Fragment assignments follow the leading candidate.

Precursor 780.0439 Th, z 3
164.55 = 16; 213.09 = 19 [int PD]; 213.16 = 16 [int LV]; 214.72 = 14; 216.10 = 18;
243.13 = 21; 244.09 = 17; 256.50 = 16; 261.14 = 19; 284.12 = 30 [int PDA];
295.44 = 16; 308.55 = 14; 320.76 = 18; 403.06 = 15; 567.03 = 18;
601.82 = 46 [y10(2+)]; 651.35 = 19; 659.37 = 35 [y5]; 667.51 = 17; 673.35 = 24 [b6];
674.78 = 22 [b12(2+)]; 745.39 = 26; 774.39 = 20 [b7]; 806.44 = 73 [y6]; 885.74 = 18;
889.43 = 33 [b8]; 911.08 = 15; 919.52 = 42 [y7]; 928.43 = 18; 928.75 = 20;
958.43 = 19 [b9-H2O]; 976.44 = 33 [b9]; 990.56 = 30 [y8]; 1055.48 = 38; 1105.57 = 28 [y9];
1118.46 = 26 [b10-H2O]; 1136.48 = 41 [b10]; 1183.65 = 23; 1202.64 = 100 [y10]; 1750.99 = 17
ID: AAHVFFTDSC[Carbamidomethyl]PDALFNE[Carbamidomethyl]LVK
Assignment confidence: fair, 65%
Also possible: AAHVFFTDSC[Carbamidomethyl]PDALFNELVK[Carbamidomethyl], speculative, 10%; other, speculative, 25%
The peaks do not settle the modification site.
Measured neutral mass: 2337.110 Da

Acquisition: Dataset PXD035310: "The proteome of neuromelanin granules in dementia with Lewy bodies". In terms of species, the sample is from Homo sapiens. The digesting enzyme was trypsin. The spectra come from Orbitrap Fusion Lumos, and fragmentation was by HCD.